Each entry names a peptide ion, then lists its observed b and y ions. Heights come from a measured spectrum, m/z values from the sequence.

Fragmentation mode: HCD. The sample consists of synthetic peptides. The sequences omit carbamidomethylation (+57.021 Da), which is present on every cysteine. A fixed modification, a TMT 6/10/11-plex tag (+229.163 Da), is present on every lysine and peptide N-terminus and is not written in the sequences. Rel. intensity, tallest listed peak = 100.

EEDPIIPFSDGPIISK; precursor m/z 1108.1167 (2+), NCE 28
MZ:376.276, height:6, ann:y1
MZ:463.308, height:12, ann:y2
MZ:488.255, height:6, ann:b2
MZ:576.392, height:6, ann:y3
MZ:603.282, height:100, ann:b3
MZ:813.419, height:18, ann:b5
MZ:843.550, height:41, ann:y6
MZ:926.503, height:65, ann:b6
MZ:1289.730, height:53, ann:y10
MZ:1372.683, height:18, ann:b10
MZ:1612.951, height:18, ann:y13

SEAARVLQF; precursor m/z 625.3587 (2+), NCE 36
MZ:166.086, height:22, ann:y1
MZ:294.145, height:19, ann:y2
MZ:317.202, height:32, ann:b1
MZ:372.714, height:89, ann:b5^2
MZ:407.229, height:3, ann:y3
MZ:422.248, height:22, ann:b6^2
MZ:446.245, height:65, ann:b2
MZ:478.790, height:46, ann:b7^2
MZ:517.282, height:100, ann:b3
MZ:542.819, height:73, ann:b8^2
MZ:588.319, height:65, ann:b4
MZ:662.398, height:11, ann:y5
MZ:733.436, height:14, ann:y6
MZ:744.420, height:5, ann:b5
MZ:804.473, height:62, ann:y7
MZ:843.489, height:3, ann:b6
MZ:933.515, height:32, ann:y8
MZ:956.573, height:11, ann:b7

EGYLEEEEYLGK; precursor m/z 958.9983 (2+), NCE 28
MZ:359.213, height:59, ann:b1
MZ:376.276, height:31, ann:y1
MZ:416.234, height:19, ann:b2
MZ:433.297, height:100, ann:y2
MZ:546.381, height:38, ann:y3
MZ:579.298, height:47, ann:b3
MZ:692.382, height:40, ann:b4
MZ:709.445, height:48, ann:y4
MZ:821.424, height:46, ann:b5
MZ:838.487, height:33, ann:y5
MZ:967.530, height:31, ann:y6
MZ:1079.509, height:19, ann:b7
MZ:1096.572, height:36, ann:y7
MZ:1208.552, height:32, ann:b8
MZ:1225.615, height:34, ann:y8
MZ:1338.699, height:30, ann:y9
MZ:1371.615, height:28, ann:b9
MZ:1484.699, height:26, ann:b10
MZ:1558.784, height:29, ann:y11

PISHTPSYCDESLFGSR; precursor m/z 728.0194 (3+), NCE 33
MZ:175.119, height:17, ann:y1
MZ:262.151, height:6, ann:y2
MZ:319.172, height:24, ann:y3
MZ:332.703, height:81, ann:b4^2
MZ:383.226, height:100, ann:b5^2
MZ:431.753, height:9, ann:b6^2
MZ:440.307, height:31, ann:b2
MZ:475.269, height:19, ann:b7^2
MZ:527.339, height:76, ann:b3
MZ:535.732, height:4, ann:y9^2
MZ:556.801, height:5, ann:b8^2
MZ:579.325, height:15, ann:y5
MZ:617.264, height:5, ann:y10^2
MZ:636.816, height:5, ann:b9^2
MZ:664.398, height:64, ann:b4
MZ:666.357, height:37, ann:y6
MZ:694.329, height:13, ann:b10^2
MZ:709.306, height:73, ann:y12^2
MZ:758.851, height:6, ann:b11^2
MZ:759.830, height:12, ann:y13^2
MZ:765.446, height:70, ann:b5
MZ:795.400, height:35, ann:y7
MZ:802.367, height:5, ann:b12^2
MZ:910.427, height:36, ann:y8
MZ:949.530, height:1, ann:b7
MZ:1004.470, height:3, ann:b16^2
MZ:1070.457, height:40, ann:y9
MZ:1112.594, height:1, ann:b8
MZ:1233.521, height:23, ann:y10
MZ:1320.552, height:23, ann:y11
MZ:1417.605, height:35, ann:y12
MZ:1518.653, height:1, ann:y13

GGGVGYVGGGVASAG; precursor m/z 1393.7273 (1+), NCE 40
MZ:147.076, height:2, ann:y2
MZ:287.192, height:17, ann:b1
MZ:344.213, height:21, ann:b2
MZ:401.235, height:65, ann:b3
MZ:500.303, height:48, ann:b4
MZ:557.324, height:100, ann:b5
MZ:720.388, height:45, ann:b6
MZ:819.456, height:10, ann:b7
MZ:876.478, height:8, ann:b8
MZ:933.499, height:9, ann:b9
MZ:990.521, height:10, ann:b10
MZ:1089.589, height:2, ann:b11

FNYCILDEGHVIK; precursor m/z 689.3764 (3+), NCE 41
MZ:363.247, height:4, ann:y4^2
MZ:376.276, height:65, ann:y1
MZ:377.239, height:10, ann:b1
MZ:489.360, height:100, ann:y2
MZ:491.282, height:32, ann:b2
MZ:588.428, height:51, ann:y3
MZ:654.345, height:30, ann:b3
MZ:725.487, height:6, ann:y4
MZ:739.850, height:3, ann:b10^2
MZ:782.509, height:7, ann:y5
MZ:814.376, height:52, ann:b4
MZ:911.551, height:1, ann:y6
MZ:927.460, height:29, ann:b5
MZ:1026.578, height:5, ann:y7
MZ:1040.544, height:8, ann:b6
MZ:1139.662, height:4, ann:y8
MZ:1155.571, height:30, ann:b7
MZ:1284.613, height:10, ann:b8
MZ:1341.635, height:15, ann:b9

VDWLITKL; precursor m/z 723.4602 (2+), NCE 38
MZ:329.239, height:31, ann:b1
MZ:444.266, height:100, ann:b2
MZ:489.360, height:20, ann:y2
MZ:590.407, height:40, ann:y3
MZ:630.345, height:31, ann:b3
MZ:657.913, height:15, ann:b7^2
MZ:703.492, height:30, ann:y4
MZ:743.429, height:37, ann:b4
MZ:816.576, height:15, ann:y5
MZ:856.513, height:20, ann:b5
MZ:957.561, height:6, ann:b6
MZ:1002.655, height:21, ann:y6
MZ:1117.682, height:14, ann:y7

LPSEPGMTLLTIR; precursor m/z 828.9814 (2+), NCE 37
MZ:175.119, height:21, ann:y1
MZ:288.203, height:4, ann:y2
MZ:343.254, height:100, ann:b1
MZ:389.251, height:4, ann:y3
MZ:440.307, height:3, ann:b2
MZ:501.294, height:2, ann:y9^2
MZ:502.335, height:4, ann:y4
MZ:527.339, height:5, ann:b3
MZ:615.419, height:4, ann:y5
MZ:656.382, height:25, ann:b4
MZ:657.858, height:2, ann:y12^2
MZ:716.466, height:4, ann:y6
MZ:810.456, height:7, ann:b6
MZ:847.507, height:2, ann:y7
MZ:904.528, height:4, ann:y8
MZ:941.496, height:5, ann:b7
MZ:1001.581, height:54, ann:y9
MZ:1042.544, height:6, ann:b8
MZ:1130.624, height:4, ann:y10
MZ:1155.628, height:4, ann:b9
MZ:1217.656, height:7, ann:y11
MZ:1268.712, height:2, ann:b10
MZ:1314.709, height:95, ann:y12
MZ:1369.760, height:2, ann:b11

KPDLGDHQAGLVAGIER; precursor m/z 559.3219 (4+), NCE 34
MZ:175.119, height:10, ann:y1
MZ:294.218, height:8, ann:b1^2
MZ:304.162, height:2, ann:y2
MZ:400.258, height:23, ann:b3^2
MZ:407.905, height:18, ann:b7^3
MZ:417.246, height:2, ann:y3
MZ:450.591, height:76, ann:b8^3
MZ:456.800, height:1, ann:b4^2
MZ:474.267, height:56, ann:y4
MZ:485.310, height:3, ann:b5^2
MZ:493.277, height:90, ann:b10^3
MZ:530.972, height:15, ann:b11^3
MZ:542.824, height:100, ann:b6^2
MZ:545.304, height:50, ann:y5
MZ:563.994, height:5, ann:b12^3
MZ:575.820, height:3, ann:y11^2
MZ:587.428, height:3, ann:b1
MZ:587.674, height:1, ann:b13^3
MZ:611.353, height:61, ann:b7^2
MZ:644.373, height:33, ann:y6
MZ:675.383, height:4, ann:b8^2
MZ:687.390, height:1, ann:b16^3
MZ:710.901, height:2, ann:b9^2
MZ:718.386, height:2, ann:y14^2
MZ:739.412, height:8, ann:b10^2
MZ:757.457, height:8, ann:y7
MZ:795.954, height:3, ann:b11^2
MZ:799.508, height:1, ann:b3
MZ:814.478, height:33, ann:y8
MZ:824.426, height:1, ann:y16^2
MZ:885.515, height:30, ann:y9
MZ:1013.574, height:3, ann:y10
MZ:1084.640, height:2, ann:b6

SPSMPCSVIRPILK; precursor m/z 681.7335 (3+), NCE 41
MZ:317.202, height:79, ann:b1
MZ:350.252, height:2, ann:y4^2
MZ:376.276, height:100, ann:y1
MZ:428.303, height:4, ann:y5^2
MZ:484.845, height:4, ann:y6^2
MZ:489.360, height:68, ann:y2
MZ:501.287, height:42, ann:b3
MZ:534.379, height:1, ann:y7^2
MZ:577.895, height:2, ann:y8^2
MZ:602.444, height:26, ann:y3
MZ:632.328, height:94, ann:b4
MZ:657.910, height:4, ann:y9^2
MZ:672.852, height:12, ann:b10^2
MZ:699.497, height:93, ann:y4
MZ:706.436, height:45, ann:y10^2
MZ:771.957, height:14, ann:y11^2
MZ:777.920, height:2, ann:b12^2
MZ:815.473, height:10, ann:y12^2
MZ:834.462, height:4, ann:b13^2
MZ:863.999, height:70, ann:y13^2
MZ:889.411, height:8, ann:b6
MZ:968.682, height:3, ann:y6
MZ:976.443, height:18, ann:b7
MZ:1067.750, height:2, ann:y7
MZ:1075.511, height:11, ann:b8
MZ:1154.782, height:4, ann:y8
MZ:1314.813, height:4, ann:y9
MZ:1411.866, height:32, ann:y10
MZ:1542.906, height:3, ann:y11
MZ:1554.833, height:3, ann:b12
MZ:1629.938, height:3, ann:y12

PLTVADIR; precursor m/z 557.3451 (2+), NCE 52
MZ:175.119, height:77, ann:y1
MZ:288.203, height:100, ann:y2
MZ:327.223, height:2, ann:b1
MZ:403.230, height:1, ann:y3
MZ:440.307, height:14, ann:b2
MZ:541.355, height:19, ann:b3
MZ:640.423, height:5, ann:b4
MZ:711.460, height:2, ann:b5
MZ:826.487, height:3, ann:b6

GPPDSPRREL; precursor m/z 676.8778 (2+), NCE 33
MZ:287.192, height:11, ann:b1
MZ:379.219, height:4, ann:y6^2
MZ:384.244, height:2, ann:b2
MZ:417.246, height:8, ann:y3
MZ:533.786, height:10, ann:y9^2
MZ:546.809, height:36, ann:b8^2
MZ:596.324, height:100, ann:b4
MZ:611.331, height:26, ann:b9^2
MZ:670.399, height:4, ann:y5
MZ:683.356, height:5, ann:b5
MZ:757.432, height:65, ann:y6
MZ:936.510, height:3, ann:b7
MZ:1066.564, height:3, ann:y9

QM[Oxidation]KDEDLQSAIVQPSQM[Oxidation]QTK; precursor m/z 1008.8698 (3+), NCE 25
MZ:532.784, height:38, ann:y7^2
MZ:596.813, height:6, ann:y8^2
MZ:611.313, height:12, ann:b6^2
MZ:810.919, height:19, ann:b10^2
MZ:867.461, height:50, ann:b11^2
MZ:916.995, height:56, ann:b12^2
MZ:967.508, height:6, ann:y6
MZ:981.024, height:100, ann:b13^2
MZ:1064.561, height:81, ann:y7
MZ:1192.619, height:25, ann:y8
MZ:1291.688, height:19, ann:y9

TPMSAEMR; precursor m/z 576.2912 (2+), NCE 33
MZ:175.119, height:32, ann:y1
MZ:306.159, height:100, ann:y2
MZ:331.218, height:64, ann:b1
MZ:411.186, height:2, ann:y7^2
MZ:435.202, height:1, ann:y3
MZ:506.239, height:2, ann:y4
MZ:559.311, height:6, ann:b3
MZ:593.271, height:4, ann:y5
MZ:646.343, height:8, ann:b4
MZ:717.380, height:13, ann:b5
MZ:724.312, height:2, ann:y6
MZ:821.364, height:53, ann:y7
MZ:846.423, height:45, ann:b6
MZ:977.463, height:7, ann:b7